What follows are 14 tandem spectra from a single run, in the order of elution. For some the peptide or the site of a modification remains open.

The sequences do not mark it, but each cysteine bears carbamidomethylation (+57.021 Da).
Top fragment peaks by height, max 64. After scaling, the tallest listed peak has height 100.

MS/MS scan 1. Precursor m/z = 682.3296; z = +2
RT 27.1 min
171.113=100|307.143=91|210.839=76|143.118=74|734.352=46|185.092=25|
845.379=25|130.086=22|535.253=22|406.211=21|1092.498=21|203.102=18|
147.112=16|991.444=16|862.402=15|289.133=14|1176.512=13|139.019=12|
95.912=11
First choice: unidentified

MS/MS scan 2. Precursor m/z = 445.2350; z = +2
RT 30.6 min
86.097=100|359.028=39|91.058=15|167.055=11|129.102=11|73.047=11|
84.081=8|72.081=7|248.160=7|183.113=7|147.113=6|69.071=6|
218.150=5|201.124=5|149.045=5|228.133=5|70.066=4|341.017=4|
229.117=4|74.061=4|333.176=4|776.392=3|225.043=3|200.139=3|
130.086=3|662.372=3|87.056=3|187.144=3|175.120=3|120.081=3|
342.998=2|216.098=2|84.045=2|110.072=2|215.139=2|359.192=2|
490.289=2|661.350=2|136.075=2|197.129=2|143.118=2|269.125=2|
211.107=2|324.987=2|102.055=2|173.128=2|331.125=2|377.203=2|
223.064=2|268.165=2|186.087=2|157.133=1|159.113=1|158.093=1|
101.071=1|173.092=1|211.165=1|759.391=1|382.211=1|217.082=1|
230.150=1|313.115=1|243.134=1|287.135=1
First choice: IDTNLDAK - leaning
What each peak is:
86.097=100 = imm(L/I)|359.028=39 = unknown|91.058=15 = unknown|167.055=11 = unknown|129.102=11 = y1-H2O|73.047=11 = unknown|
84.081=8 = imm(K-NH3)|72.081=7 = unknown|248.160=7 = unknown|183.113=7 = unknown|147.113=6 = y1|69.071=6 = unknown|
218.150=5 = y2|201.124=5 = a2|149.045=5 = unknown|228.133=5 = unknown|70.066=4 = unknown|341.017=4 = unknown|
229.117=4 = b2|74.061=4 = imm(T)|333.176=4 = y3|776.392=3 = unknown|225.043=3 = unknown|200.139=3 = y2-H2O|
130.086=3 = y1-NH3|662.372=3 = unknown|87.056=3 = imm(N)|187.144=3 = unknown|175.120=3 = unknown|120.081=3 = unknown|
342.998=2 = unknown|216.098=2 = unknown|84.045=2 = unknown|110.072=2 = unknown|215.139=2 = unknown|359.192=2 = unknown|
490.289=2 = unknown|661.350=2 = y6|136.075=2 = unknown|197.129=2 = unknown|143.118=2 = unknown|269.125=2 = unknown|
211.107=2 = b2-H2O|324.987=2 = unknown|102.055=2 = unknown|173.128=2 = unknown|331.125=2 = internal DTN|377.203=2 = unknown|
223.064=2 = unknown|268.165=2 = unknown|186.087=2 = unknown|157.133=1 = unknown|159.113=1 = unknown|158.093=1 = unknown|
101.071=1 = unknown|173.092=1 = unknown|211.165=1 = unknown|759.391=1 = unknown|382.211=1 = unknown|217.082=1 = unknown|
230.150=1 = unknown|313.115=1 = internal DTN-H2O|243.134=1 = unknown|287.135=1 = unknown

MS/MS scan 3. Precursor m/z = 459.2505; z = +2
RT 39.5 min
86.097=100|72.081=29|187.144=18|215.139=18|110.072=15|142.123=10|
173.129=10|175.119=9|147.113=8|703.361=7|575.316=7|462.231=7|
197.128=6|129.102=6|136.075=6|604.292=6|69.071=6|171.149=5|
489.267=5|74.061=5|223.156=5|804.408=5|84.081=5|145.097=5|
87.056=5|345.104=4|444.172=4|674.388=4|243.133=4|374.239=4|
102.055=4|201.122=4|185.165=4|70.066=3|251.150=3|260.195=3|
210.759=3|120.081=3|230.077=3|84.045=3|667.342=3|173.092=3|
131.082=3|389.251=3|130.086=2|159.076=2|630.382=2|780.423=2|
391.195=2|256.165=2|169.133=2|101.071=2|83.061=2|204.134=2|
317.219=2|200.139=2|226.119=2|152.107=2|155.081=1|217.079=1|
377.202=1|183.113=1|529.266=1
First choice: ITVDDNIK - confident
What each peak is:
86.097=100 = imm(L/I)|72.081=29 = imm(V)|187.144=18 = a2|215.139=18 = b2|110.072=15 = unknown|142.123=10 = unknown|
173.129=10 = internal TV-CO|175.119=9 = unknown|147.113=8 = y1|703.361=7 = y6|575.316=7 = unknown|462.231=7 = unknown|
197.128=6 = b2-H2O|129.102=6 = y1-H2O|136.075=6 = unknown|604.292=6 = y5|69.071=6 = unknown|171.149=5 = unknown|
489.267=5 = y4|74.061=5 = imm(T)|223.156=5 = unknown|804.408=5 = y7|84.081=5 = imm(K-NH3)|145.097=5 = unknown|
87.056=5 = imm(N)|345.104=4 = internal DDN|444.172=4 = internal VDDN|674.388=4 = unknown|243.133=4 = unknown|374.239=4 = y3|
102.055=4 = unknown|201.122=4 = internal TV|185.165=4 = unknown|70.066=3 = unknown|251.150=3 = unknown|260.195=3 = y2|
210.759=3 = unknown|120.081=3 = unknown|230.077=3 = internal DN|84.045=3 = unknown|667.342=3 = unknown|173.092=3 = unknown|
131.082=3 = unknown|389.251=3 = unknown|130.086=2 = y1-NH3|159.076=2 = unknown|630.382=2 = unknown|780.423=2 = unknown|
391.195=2 = unknown|256.165=2 = unknown|169.133=2 = unknown|101.071=2 = unknown|83.061=2 = unknown|204.134=2 = unknown|
317.219=2 = unknown|200.139=2 = unknown|226.119=2 = unknown|152.107=2 = unknown|155.081=1 = unknown|217.079=1 = unknown|
377.202=1 = unknown|183.113=1 = internal TV-H2O|529.266=1 = unknown

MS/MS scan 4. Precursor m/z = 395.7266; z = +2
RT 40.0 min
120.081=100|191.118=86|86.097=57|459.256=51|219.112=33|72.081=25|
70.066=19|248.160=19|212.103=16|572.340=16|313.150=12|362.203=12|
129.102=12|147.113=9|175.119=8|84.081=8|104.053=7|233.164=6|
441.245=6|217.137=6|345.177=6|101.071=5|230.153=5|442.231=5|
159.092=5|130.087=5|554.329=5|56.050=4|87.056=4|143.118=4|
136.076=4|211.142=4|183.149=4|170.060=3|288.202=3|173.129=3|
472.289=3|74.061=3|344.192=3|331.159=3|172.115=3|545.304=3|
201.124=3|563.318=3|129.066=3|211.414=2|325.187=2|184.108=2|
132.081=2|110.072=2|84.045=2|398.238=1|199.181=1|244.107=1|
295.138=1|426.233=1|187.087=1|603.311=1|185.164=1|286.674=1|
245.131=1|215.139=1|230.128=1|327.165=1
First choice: AFLPNTK - leaning
What each peak is:
120.081=100 = imm(F)|191.118=86 = a2|86.097=57 = imm(L/I)|459.256=51 = y4|219.112=33 = b2|72.081=25 = unknown|
70.066=19 = imm(P)|248.160=19 = y2|212.103=16 = internal PN|572.340=16 = y5|313.150=12 = internal PNT|362.203=12 = y3|
129.102=12 = y1-H2O|147.113=9 = y1|175.119=8 = unknown|84.081=8 = imm(K-NH3)|104.053=7 = unknown|233.164=6 = unknown|
441.245=6 = y4-H2O|217.137=6 = unknown|345.177=6 = y3-NH3|101.071=5 = unknown|230.153=5 = y2-H2O|442.231=5 = y4-NH3|
159.092=5 = unknown|130.087=5 = y1-NH3|554.329=5 = y5-H2O|56.050=4 = unknown|87.056=4 = imm(N)|143.118=4 = unknown|
136.076=4 = unknown|211.142=4 = internal LP|183.149=4 = internal LP-CO|170.060=3 = unknown|288.202=3 = unknown|173.129=3 = unknown|
472.289=3 = unknown|74.061=3 = imm(T)|344.192=3 = y3-H2O|331.159=3 = unknown|172.115=3 = unknown|545.304=3 = unknown|
201.124=3 = unknown|563.318=3 = unknown|129.066=3 = unknown|211.414=2 = unknown|325.187=2 = internal LPN|184.108=2 = internal PN-CO|
132.081=2 = unknown|110.072=2 = unknown|84.045=2 = unknown|398.238=1 = unknown|199.181=1 = unknown|244.107=1 = unknown|
295.138=1 = internal PNT-H2O|426.233=1 = internal LPNT|187.087=1 = unknown|603.311=1 = unknown|185.164=1 = unknown|286.674=1 = y5++|
245.131=1 = unknown|215.139=1 = unknown|230.128=1 = y4++|327.165=1 = unknown

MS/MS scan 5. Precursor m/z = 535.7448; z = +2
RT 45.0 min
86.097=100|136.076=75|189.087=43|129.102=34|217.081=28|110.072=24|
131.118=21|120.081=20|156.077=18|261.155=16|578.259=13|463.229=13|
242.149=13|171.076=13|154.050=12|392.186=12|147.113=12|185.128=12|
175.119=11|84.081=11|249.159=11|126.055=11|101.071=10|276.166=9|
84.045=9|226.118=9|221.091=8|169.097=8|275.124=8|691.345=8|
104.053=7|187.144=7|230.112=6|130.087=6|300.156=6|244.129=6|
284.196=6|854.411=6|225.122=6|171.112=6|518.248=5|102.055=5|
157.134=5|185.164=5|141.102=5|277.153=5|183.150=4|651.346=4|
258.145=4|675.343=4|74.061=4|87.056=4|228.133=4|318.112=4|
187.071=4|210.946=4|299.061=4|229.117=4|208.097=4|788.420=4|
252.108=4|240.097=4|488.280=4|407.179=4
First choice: SEYLDAMNK - fairly confident
What each peak is:
86.097=100 = imm(L/I)|136.076=75 = imm(Y)|189.087=43 = a2|129.102=34 = y1-H2O|217.081=28 = b2|110.072=24 = unknown|
131.118=21 = unknown|120.081=20 = unknown|156.077=18 = unknown|261.155=16 = y2|578.259=13 = y5|463.229=13 = y4|
242.149=13 = unknown|171.076=13 = unknown|154.050=12 = unknown|392.186=12 = unknown|147.113=12 = y1|185.128=12 = unknown|
175.119=11 = unknown|84.081=11 = imm(K-NH3)|249.159=11 = internal YL-CO|126.055=11 = unknown|101.071=10 = unknown|276.166=9 = unknown|
84.045=9 = imm(E-H2O)|226.118=9 = unknown|221.091=8 = unknown|169.097=8 = unknown|275.124=8 = unknown|691.345=8 = y6|
104.053=7 = imm(M)|187.144=7 = unknown|230.112=6 = unknown|130.087=6 = y1-NH3|300.156=6 = internal LDA|244.129=6 = y2-NH3|
284.196=6 = unknown|854.411=6 = y7|225.122=6 = unknown|171.112=6 = unknown|518.248=5 = unknown|102.055=5 = imm(E)|
157.134=5 = unknown|185.164=5 = unknown|141.102=5 = unknown|277.153=5 = internal YL|183.150=4 = unknown|651.346=4 = unknown|
258.145=4 = unknown|675.343=4 = unknown|74.061=4 = unknown|87.056=4 = imm(N)|228.133=4 = unknown|318.112=4 = internal DAM|
187.071=4 = internal DA|210.946=4 = unknown|299.061=4 = unknown|229.117=4 = internal LD|208.097=4 = unknown|788.420=4 = unknown|
252.108=4 = unknown|240.097=4 = unknown|488.280=4 = unknown|407.179=4 = unknown

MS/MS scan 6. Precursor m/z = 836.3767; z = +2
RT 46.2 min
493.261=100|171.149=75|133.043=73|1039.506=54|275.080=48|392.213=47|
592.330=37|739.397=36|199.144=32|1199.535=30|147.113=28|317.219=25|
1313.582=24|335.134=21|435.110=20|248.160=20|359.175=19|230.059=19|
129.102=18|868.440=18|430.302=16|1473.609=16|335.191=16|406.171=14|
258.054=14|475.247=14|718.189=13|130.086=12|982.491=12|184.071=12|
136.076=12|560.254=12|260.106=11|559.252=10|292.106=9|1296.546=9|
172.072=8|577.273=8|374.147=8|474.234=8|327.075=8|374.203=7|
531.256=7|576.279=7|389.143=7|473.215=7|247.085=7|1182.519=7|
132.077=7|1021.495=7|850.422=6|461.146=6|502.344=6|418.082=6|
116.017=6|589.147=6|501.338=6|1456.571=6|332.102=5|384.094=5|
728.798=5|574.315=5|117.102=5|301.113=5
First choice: no peptide assigned

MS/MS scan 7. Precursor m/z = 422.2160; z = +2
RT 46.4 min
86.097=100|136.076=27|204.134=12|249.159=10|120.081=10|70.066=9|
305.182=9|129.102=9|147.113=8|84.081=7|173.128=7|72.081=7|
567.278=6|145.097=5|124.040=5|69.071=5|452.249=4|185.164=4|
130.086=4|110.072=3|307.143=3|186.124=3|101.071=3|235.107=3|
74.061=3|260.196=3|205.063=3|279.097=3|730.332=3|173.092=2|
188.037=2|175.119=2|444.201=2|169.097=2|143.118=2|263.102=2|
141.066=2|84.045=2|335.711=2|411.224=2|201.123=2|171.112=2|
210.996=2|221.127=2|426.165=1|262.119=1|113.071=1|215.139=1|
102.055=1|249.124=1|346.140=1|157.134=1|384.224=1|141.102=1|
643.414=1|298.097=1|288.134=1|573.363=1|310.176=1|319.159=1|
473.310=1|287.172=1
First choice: IYDFTGK - fairly confident
What each peak is:
86.097=100 = imm(L/I)|136.076=27 = imm(Y)|204.134=12 = y2|249.159=10 = a2|120.081=10 = imm(F)|70.066=9 = unknown|
305.182=9 = y3|129.102=9 = y1-H2O|147.113=8 = y1|84.081=7 = imm(K-NH3)|173.128=7 = unknown|72.081=7 = unknown|
567.278=6 = y5|145.097=5 = unknown|124.040=5 = unknown|69.071=5 = unknown|452.249=4 = y4|185.164=4 = unknown|
130.086=4 = y1-NH3|110.072=3 = unknown|307.143=3 = unknown|186.124=3 = y2-H2O|101.071=3 = unknown|235.107=3 = internal DF-CO|
74.061=3 = imm(T)|260.196=3 = unknown|205.063=3 = unknown|279.097=3 = internal YD|730.332=3 = unknown|173.092=2 = unknown|
188.037=2 = unknown|175.119=2 = unknown|444.201=2 = unknown|169.097=2 = unknown|143.118=2 = unknown|263.102=2 = internal DF|
141.066=2 = unknown|84.045=2 = unknown|335.711=2 = unknown|411.224=2 = unknown|201.123=2 = unknown|171.112=2 = unknown|
210.996=2 = unknown|221.127=2 = internal FT-CO|426.165=1 = internal YDF|262.119=1 = unknown|113.071=1 = unknown|215.139=1 = unknown|
102.055=1 = unknown|249.124=1 = internal FT|346.140=1 = unknown|157.134=1 = unknown|384.224=1 = unknown|141.102=1 = unknown|
643.414=1 = unknown|298.097=1 = unknown|288.134=1 = unknown|573.363=1 = unknown|310.176=1 = unknown|319.159=1 = unknown|
473.310=1 = unknown|287.172=1 = y3-H2O

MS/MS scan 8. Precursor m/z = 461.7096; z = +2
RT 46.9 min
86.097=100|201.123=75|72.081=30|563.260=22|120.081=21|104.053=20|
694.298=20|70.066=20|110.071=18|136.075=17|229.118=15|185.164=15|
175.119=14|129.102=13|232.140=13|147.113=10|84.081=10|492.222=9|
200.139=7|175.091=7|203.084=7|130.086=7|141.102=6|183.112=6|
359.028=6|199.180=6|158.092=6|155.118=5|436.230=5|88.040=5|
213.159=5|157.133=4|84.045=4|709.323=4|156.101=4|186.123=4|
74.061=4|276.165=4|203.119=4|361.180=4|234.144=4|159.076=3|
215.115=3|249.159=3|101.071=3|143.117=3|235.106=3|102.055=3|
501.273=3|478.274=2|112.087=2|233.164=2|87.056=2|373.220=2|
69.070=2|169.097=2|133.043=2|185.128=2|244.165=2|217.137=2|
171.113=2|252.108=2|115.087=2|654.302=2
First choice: DIMAMEGR - fairly confident
What each peak is:
86.097=100 = imm(L/I)|201.123=75 = a2|72.081=30 = unknown|563.260=22 = y5|120.081=21 = unknown|104.053=20 = imm(M)|
694.298=20 = y6|70.066=20 = unknown|110.071=18 = unknown|136.075=17 = unknown|229.118=15 = b2|185.164=15 = unknown|
175.119=14 = y1|129.102=13 = unknown|232.140=13 = y2|147.113=10 = unknown|84.081=10 = unknown|492.222=9 = y4|
200.139=7 = unknown|175.091=7 = internal MA-CO|203.084=7 = internal MA|130.086=7 = unknown|141.102=6 = unknown|183.112=6 = unknown|
359.028=6 = unknown|199.180=6 = unknown|158.092=6 = y1-NH3|155.118=5 = unknown|436.230=5 = unknown|88.040=5 = a1|
213.159=5 = unknown|157.133=4 = unknown|84.045=4 = imm(E-H2O)|709.323=4 = unknown|156.101=4 = unknown|186.123=4 = unknown|
74.061=4 = unknown|276.165=4 = unknown|203.119=4 = unknown|361.180=4 = y3|234.144=4 = unknown|159.076=3 = unknown|
215.115=3 = y2-NH3|249.159=3 = unknown|101.071=3 = unknown|143.117=3 = unknown|235.106=3 = unknown|102.055=3 = imm(E)|
501.273=3 = unknown|478.274=2 = unknown|112.087=2 = imm(R-NH3)|233.164=2 = unknown|87.056=2 = unknown|373.220=2 = unknown|
69.070=2 = unknown|169.097=2 = unknown|133.043=2 = unknown|185.128=2 = unknown|244.165=2 = unknown|217.137=2 = unknown|
171.113=2 = unknown|252.108=2 = unknown|115.087=2 = unknown|654.302=2 = unknown

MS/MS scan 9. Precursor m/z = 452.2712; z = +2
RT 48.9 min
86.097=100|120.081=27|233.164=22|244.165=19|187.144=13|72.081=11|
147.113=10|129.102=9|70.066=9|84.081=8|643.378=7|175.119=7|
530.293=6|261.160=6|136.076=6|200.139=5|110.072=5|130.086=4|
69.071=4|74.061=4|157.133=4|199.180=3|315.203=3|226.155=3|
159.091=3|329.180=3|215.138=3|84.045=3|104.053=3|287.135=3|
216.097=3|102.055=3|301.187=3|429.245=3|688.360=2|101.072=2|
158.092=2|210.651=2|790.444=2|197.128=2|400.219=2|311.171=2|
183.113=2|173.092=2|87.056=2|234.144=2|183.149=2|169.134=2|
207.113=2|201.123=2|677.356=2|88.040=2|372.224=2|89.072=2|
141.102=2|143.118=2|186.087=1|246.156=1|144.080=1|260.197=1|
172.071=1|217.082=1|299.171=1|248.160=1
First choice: IFITNAPK - fairly confident
What each peak is:
86.097=100 = imm(L/I)|120.081=27 = imm(F)|233.164=22 = a2|244.165=19 = y2|187.144=13 = internal IT-CO|72.081=11 = unknown|
147.113=10 = y1|129.102=9 = y1-H2O|70.066=9 = imm(P)|84.081=8 = imm(K-NH3)|643.378=7 = y6|175.119=7 = unknown|
530.293=6 = y5|261.160=6 = b2|136.076=6 = unknown|200.139=5 = unknown|110.072=5 = unknown|130.086=4 = y1-NH3|
69.071=4 = unknown|74.061=4 = imm(T)|157.133=4 = unknown|199.180=3 = unknown|315.203=3 = y3|226.155=3 = y2-H2O|
159.091=3 = unknown|329.180=3 = internal ITN|215.138=3 = internal IT|84.045=3 = unknown|104.053=3 = unknown|287.135=3 = internal TNA|
216.097=3 = internal TN|102.055=3 = unknown|301.187=3 = unknown|429.245=3 = y4|688.360=2 = unknown|101.072=2 = unknown|
158.092=2 = internal NA-CO|210.651=2 = unknown|790.444=2 = y7|197.128=2 = internal IT-H2O|400.219=2 = internal ITNA|311.171=2 = internal ITN-H2O|
183.113=2 = unknown|173.092=2 = unknown|87.056=2 = imm(N)|234.144=2 = unknown|183.149=2 = unknown|169.134=2 = unknown|
207.113=2 = unknown|201.123=2 = unknown|677.356=2 = unknown|88.040=2 = unknown|372.224=2 = unknown|89.072=2 = unknown|
141.102=2 = unknown|143.118=2 = unknown|186.087=1 = internal NA|246.156=1 = unknown|144.080=1 = unknown|260.197=1 = unknown|
172.071=1 = unknown|217.082=1 = unknown|299.171=1 = unknown|248.160=1 = unknown

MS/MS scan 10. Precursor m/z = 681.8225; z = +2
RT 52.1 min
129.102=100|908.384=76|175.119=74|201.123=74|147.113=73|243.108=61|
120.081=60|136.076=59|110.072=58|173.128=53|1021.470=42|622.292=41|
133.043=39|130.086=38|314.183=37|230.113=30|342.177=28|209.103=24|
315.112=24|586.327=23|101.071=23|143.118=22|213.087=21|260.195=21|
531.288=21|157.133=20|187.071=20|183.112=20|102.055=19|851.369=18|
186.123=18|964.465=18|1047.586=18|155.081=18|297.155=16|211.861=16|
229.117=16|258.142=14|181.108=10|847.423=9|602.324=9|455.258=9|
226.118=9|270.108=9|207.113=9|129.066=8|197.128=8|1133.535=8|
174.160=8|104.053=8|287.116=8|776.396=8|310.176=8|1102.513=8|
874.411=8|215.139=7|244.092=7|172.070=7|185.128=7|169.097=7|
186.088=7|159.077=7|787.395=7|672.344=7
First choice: AGNVIGGGDFANDR - fairly confident
What each peak is:
129.102=100 = unknown|908.384=76 = y9|175.119=74 = y1|201.123=74 = unknown|147.113=73 = unknown|243.108=61 = b3|
120.081=60 = imm(F)|136.076=59 = unknown|110.072=58 = unknown|173.128=53 = unknown|1021.470=42 = y10|622.292=41 = y5|
133.043=39 = unknown|130.086=38 = unknown|314.183=37 = a4|230.113=30 = unknown|342.177=28 = b4|209.103=24 = unknown|
315.112=24 = unknown|586.327=23 = unknown|101.071=23 = a2|143.118=22 = unknown|213.087=21 = unknown|260.195=21 = unknown|
531.288=21 = unknown|157.133=20 = unknown|187.071=20 = unknown|183.112=20 = unknown|102.055=19 = unknown|851.369=18 = y8|
186.123=18 = unknown|964.465=18 = unknown|1047.586=18 = unknown|155.081=18 = unknown|297.155=16 = unknown|211.861=16 = unknown|
229.117=16 = unknown|258.142=14 = unknown|181.108=10 = unknown|847.423=9 = unknown|602.324=9 = unknown|455.258=9 = b5|
226.118=9 = unknown|270.108=9 = unknown|207.113=9 = unknown|129.066=8 = b2|197.128=8 = unknown|1133.535=8 = unknown|
174.160=8 = unknown|104.053=8 = unknown|287.116=8 = unknown|776.396=8 = unknown|310.176=8 = unknown|1102.513=8 = unknown|
874.411=8 = unknown|215.139=7 = unknown|244.092=7 = unknown|172.070=7 = internal GGG|185.128=7 = unknown|169.097=7 = unknown|
186.088=7 = unknown|159.077=7 = unknown|787.395=7 = unknown|672.344=7 = unknown

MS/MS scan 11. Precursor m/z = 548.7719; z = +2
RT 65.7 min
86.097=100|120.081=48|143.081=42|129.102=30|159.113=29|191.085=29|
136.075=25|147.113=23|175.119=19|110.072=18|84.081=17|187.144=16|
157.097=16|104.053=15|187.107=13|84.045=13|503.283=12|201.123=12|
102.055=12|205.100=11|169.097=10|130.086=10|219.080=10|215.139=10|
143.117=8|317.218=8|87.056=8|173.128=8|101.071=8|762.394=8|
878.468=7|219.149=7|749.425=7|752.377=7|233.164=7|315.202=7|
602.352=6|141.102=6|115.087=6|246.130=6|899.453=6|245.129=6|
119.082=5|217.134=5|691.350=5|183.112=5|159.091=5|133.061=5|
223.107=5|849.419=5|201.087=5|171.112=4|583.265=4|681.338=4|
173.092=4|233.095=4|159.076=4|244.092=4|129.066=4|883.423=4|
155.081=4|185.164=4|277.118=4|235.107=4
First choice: SMEFVGEGLK - fairly confident
What each peak is:
86.097=100 = imm(L/I)|120.081=48 = imm(F)|143.081=42 = unknown|129.102=30 = y1-H2O|159.113=29 = unknown|191.085=29 = a2|
136.075=25 = unknown|147.113=23 = y1|175.119=19 = unknown|110.072=18 = unknown|84.081=17 = imm(K-NH3)|187.144=16 = unknown|
157.097=16 = unknown|104.053=15 = imm(M)|187.107=13 = unknown|84.045=13 = imm(E-H2O)|503.283=12 = y5|201.123=12 = unknown|
102.055=12 = imm(E)|205.100=11 = unknown|169.097=10 = unknown|130.086=10 = y1-NH3|219.080=10 = b2|215.139=10 = unknown|
143.117=8 = unknown|317.218=8 = y3|87.056=8 = unknown|173.128=8 = unknown|101.071=8 = unknown|762.394=8 = unknown|
878.468=7 = y8|219.149=7 = unknown|749.425=7 = y7|752.377=7 = unknown|233.164=7 = unknown|315.202=7 = unknown|
602.352=6 = y6|141.102=6 = unknown|115.087=6 = unknown|246.130=6 = unknown|899.453=6 = unknown|245.129=6 = unknown|
119.082=5 = unknown|217.134=5 = unknown|691.350=5 = unknown|183.112=5 = unknown|159.091=5 = unknown|133.061=5 = unknown|
223.107=5 = unknown|849.419=5 = unknown|201.087=5 = unknown|171.112=4 = unknown|583.265=4 = unknown|681.338=4 = unknown|
173.092=4 = unknown|233.095=4 = unknown|159.076=4 = unknown|244.092=4 = internal GEG|129.066=4 = unknown|883.423=4 = unknown|
155.081=4 = unknown|185.164=4 = unknown|277.118=4 = unknown|235.107=4 = unknown

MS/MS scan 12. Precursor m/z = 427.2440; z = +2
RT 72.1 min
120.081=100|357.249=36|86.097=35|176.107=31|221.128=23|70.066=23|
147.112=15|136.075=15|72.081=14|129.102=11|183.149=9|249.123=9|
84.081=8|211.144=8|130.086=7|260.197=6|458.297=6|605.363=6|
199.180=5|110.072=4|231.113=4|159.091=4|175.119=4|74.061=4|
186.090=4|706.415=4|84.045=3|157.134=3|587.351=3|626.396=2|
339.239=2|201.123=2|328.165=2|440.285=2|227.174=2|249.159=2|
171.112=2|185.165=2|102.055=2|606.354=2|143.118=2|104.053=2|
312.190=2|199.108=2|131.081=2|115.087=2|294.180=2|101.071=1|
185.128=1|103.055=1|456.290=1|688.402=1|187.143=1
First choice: FTFTPLK - confident
What each peak is:
120.081=100 = imm(F)|357.249=36 = y3|86.097=35 = imm(L/I)|176.107=31 = unknown|221.128=23 = a2|70.066=23 = imm(P)|
147.112=15 = y1|136.075=15 = unknown|72.081=14 = unknown|129.102=11 = y1-H2O|183.149=9 = internal PL-CO|249.123=9 = b2|
84.081=8 = imm(K-NH3)|211.144=8 = internal PL|130.086=7 = y1-NH3|260.197=6 = y2|458.297=6 = y4|605.363=6 = y5|
199.180=5 = unknown|110.072=4 = unknown|231.113=4 = b2-H2O|159.091=4 = unknown|175.119=4 = unknown|74.061=4 = imm(T)|
186.090=4 = unknown|706.415=4 = y6|84.045=3 = unknown|157.134=3 = unknown|587.351=3 = y5-H2O|626.396=2 = unknown|
339.239=2 = y3-H2O|201.123=2 = unknown|328.165=2 = unknown|440.285=2 = y4-H2O|227.174=2 = unknown|249.159=2 = unknown|
171.112=2 = internal TP-CO|185.165=2 = unknown|102.055=2 = unknown|606.354=2 = unknown|143.118=2 = unknown|104.053=2 = unknown|
312.190=2 = internal TPL|199.108=2 = internal TP|131.081=2 = unknown|115.087=2 = unknown|294.180=2 = y5-H2O++|101.071=1 = unknown|
185.128=1 = unknown|103.055=1 = unknown|456.290=1 = unknown|688.402=1 = y6-H2O|187.143=1 = unknown

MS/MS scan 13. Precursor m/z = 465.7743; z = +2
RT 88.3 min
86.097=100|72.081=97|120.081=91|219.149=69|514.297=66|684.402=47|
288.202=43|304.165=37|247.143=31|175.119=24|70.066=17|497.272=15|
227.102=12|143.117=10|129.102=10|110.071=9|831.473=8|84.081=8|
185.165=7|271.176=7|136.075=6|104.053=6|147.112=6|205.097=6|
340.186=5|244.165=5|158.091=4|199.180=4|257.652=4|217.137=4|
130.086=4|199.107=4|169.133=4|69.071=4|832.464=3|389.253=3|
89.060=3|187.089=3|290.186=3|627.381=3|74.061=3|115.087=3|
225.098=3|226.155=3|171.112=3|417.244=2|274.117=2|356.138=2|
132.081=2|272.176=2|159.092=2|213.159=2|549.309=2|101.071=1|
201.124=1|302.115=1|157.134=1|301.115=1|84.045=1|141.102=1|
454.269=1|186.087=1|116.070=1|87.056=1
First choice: no reliable match

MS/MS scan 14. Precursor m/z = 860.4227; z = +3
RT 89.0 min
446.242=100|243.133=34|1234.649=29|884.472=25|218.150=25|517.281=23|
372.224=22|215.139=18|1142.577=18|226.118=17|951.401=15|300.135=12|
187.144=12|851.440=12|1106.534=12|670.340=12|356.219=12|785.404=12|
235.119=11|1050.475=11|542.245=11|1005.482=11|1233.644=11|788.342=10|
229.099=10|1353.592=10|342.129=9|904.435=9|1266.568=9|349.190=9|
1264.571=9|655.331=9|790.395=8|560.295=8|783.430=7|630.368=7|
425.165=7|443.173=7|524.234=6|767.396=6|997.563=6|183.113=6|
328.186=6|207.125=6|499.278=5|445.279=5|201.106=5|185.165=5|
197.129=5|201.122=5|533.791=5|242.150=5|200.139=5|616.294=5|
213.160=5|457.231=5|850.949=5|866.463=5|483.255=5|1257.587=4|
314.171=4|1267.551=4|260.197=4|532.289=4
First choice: no confident match

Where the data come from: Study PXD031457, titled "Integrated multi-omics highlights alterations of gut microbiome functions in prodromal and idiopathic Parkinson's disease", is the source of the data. Recorded for this sample: organism: human gut metagenome; material: feces. The protease here was trypsin. Recorded on Q Exactive HF.